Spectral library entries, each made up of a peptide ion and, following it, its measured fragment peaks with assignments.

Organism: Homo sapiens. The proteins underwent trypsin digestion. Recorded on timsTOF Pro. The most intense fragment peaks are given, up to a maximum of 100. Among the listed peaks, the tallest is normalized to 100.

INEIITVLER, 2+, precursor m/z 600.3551
peak 201.125 I=4 | peak 208.313 I=4 | peak 211.104 I=3 [b2-NH3] | peak 233.162 I=4 | peak 244.097 I=4 |
peak 253.098 I=3 | peak 308.173 I=5 | peak 311.174 I=3 | peak 312.153 I=8 | peak 312.162 I=4 |
peak 314.205 I=4 | peak 320.155 I=5 | peak 327.129 I=6 | peak 331.199 I=4 | peak 334.177 I=4 |
peak 357.177 I=21 [b3] | peak 369.154 I=6 | peak 372.163 I=5 | peak 401.225 I=4 | peak 417.244 I=7 [y3] |
peak 425.242 I=11 | peak 427.292 I=7 [IITV internal] | peak 442.188 I=4 | peak 453.236 I=4 [b4-NH3] | peak 466.742 I=4 |
peak 470.267 I=7 [b4] | peak 472.249 I=3 | peak 480.248 I=4 | peak 487.187 I=4 | peak 503.280 I=5 |
peak 503.736 I=4 | peak 504.781 I=4 | peak 510.239 I=16 | peak 516.312 I=10 [y4] | peak 529.255 I=6 |
peak 530.301 I=4 | peak 535.268 I=4 | peak 565.302 I=3 | peak 577.324 I=4 | peak 580.275 I=4 |
peak 581.299 I=14 | peak 591.299 I=5 | peak 593.289 I=3 | peak 596.322 I=3 | peak 598.289 I=3 |
peak 605.309 I=9 | peak 615.326 I=4 | peak 617.363 I=59 [y5] | peak 623.307 I=9 | peak 623.325 I=3 |
peak 624.276 I=4 | peak 624.413 I=7 | peak 633.327 I=6 | peak 644.318 I=4 | peak 651.846 I=4 |
peak 658.226 I=5 | peak 667.315 I=3 | peak 680.363 I=12 | peak 683.407 I=5 | peak 684.400 I=4 [b6] |
peak 685.334 I=8 | peak 693.374 I=4 | peak 702.376 I=5 | peak 712.385 I=3 | peak 730.445 I=100 [y6] |
peak 737.360 I=10 | peak 741.374 I=6 | peak 746.396 I=4 | peak 748.235 I=4 | peak 751.394 I=21 |
peak 754.379 I=4 | peak 760.452 I=4 | peak 766.400 I=5 | peak 773.395 I=11 | peak 776.407 I=4 |
peak 777.369 I=3 | peak 783.450 I=4 [b7] | peak 810.340 I=4 | peak 815.332 I=4 | peak 818.408 I=4 |
peak 830.309 I=5 | peak 837.416 I=4 | peak 841.368 I=4 | peak 843.534 I=19 [y7] | peak 844.532 I=27 |
peak 848.407 I=5 | peak 865.417 I=12 | peak 868.393 I=5 | peak 870.449 I=4 | peak 887.481 I=5 |
peak 891.338 I=5 | peak 914.460 I=4 | peak 922.351 I=7 | peak 937.486 I=16 | peak 946.452 I=6 |
peak 972.570 I=24 [y8] | peak 973.578 I=29 [y8 iso1] | peak 999.447 I=3 | peak 1057.497 I=10 | peak 1086.621 I=11 [y9]
Confidence: 99%

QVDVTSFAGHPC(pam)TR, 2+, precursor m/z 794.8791
peak 249.158 I=2 | peak 285.121 I=2 | peak 325.150 I=3 [b3-H2O] | peak 335.175 I=1 | peak 340.181 I=1 |
peak 343.165 I=2 [b3] | peak 359.182 I=2 | peak 379.211 I=3 | peak 397.208 I=2 | peak 399.224 I=2 |
peak 414.250 I=2 | peak 424.218 I=4 [b4-H2O] | peak 439.238 I=1 | peak 442.232 I=5 [b4] | peak 475.270 I=1 |
peak 478.284 I=2 | peak 486.247 I=2 | peak 489.212 I=3 | peak 492.300 I=2 | peak 501.164 I=2 |
peak 507.245 I=1 | peak 523.766 I=3 | peak 526.240 I=2 | peak 543.280 I=3 [b5] | peak 547.268 I=23 [y4] |
peak 547.910 I=2 | peak 548.250 I=3 | peak 563.667 I=2 | peak 564.283 I=1 | peak 567.270 I=1 |
peak 573.264 I=5 | peak 573.291 I=2 | peak 589.734 I=2 | peak 594.289 I=2 | peak 600.792 I=4 |
peak 605.376 I=2 | peak 612.302 I=2 [b6-H2O] | peak 623.802 I=3 [y11++] | peak 645.828 I=2 | peak 656.292 I=1 |
peak 660.303 I=2 | peak 668.298 I=2 | peak 671.308 I=2 | peak 673.346 I=1 | peak 681.307 I=1 [y12++] |
peak 682.362 I=2 | peak 684.322 I=4 [y5] | peak 686.783 I=2 | peak 687.257 I=1 | peak 707.360 I=3 |
peak 722.380 I=2 | peak 728.879 I=2 | peak 729.796 I=2 | peak 730.807 I=2 | peak 737.302 I=2 |
peak 741.349 I=9 [y6] | peak 741.829 I=1 | peak 754.055 I=2 | peak 759.356 I=4 [b7-H2O] | peak 761.432 I=2 |
peak 763.907 I=2 | peak 768.802 I=1 | peak 770.228 I=2 | peak 777.373 I=1 [b7] | peak 785.366 I=4 |
peak 785.875 I=18 [parent-H2O++] | peak 786.349 I=3 | peak 799.401 I=2 | peak 809.409 I=1 | peak 812.385 I=5 [y7] |
peak 813.386 I=6 [y7 iso1] | peak 829.210 I=2 | peak 840.478 I=2 | peak 865.396 I=1 | peak 866.442 I=6 |
peak 946.498 I=1 | peak 952.484 I=1 | peak 958.524 I=5 | peak 959.451 I=3 [y8] | peak 977.519 I=2 |
peak 984.451 I=2 | peak 997.469 I=2 | peak 998.478 I=2 | peak 1007.487 I=6 | peak 1014.518 I=3 |
peak 1024.490 I=3 [b10-H2O] | peak 1025.475 I=3 [b10-NH3] | peak 1026.458 I=2 | peak 1042.491 I=7 [b10] | peak 1046.483 I=5 [y9] |
peak 1095.533 I=2 | peak 1147.536 I=18 [y10] | peak 1247.613 I=2 | peak 1271.512 I=4 | peak 1317.662 I=4 |
peak 1361.642 I=8 [y12] | peak 1571.740 I=30 | peak 1588.686 I=6 | peak 1588.764 I=54 [parent] | peak 1592.805 I=100
Confidence: 99%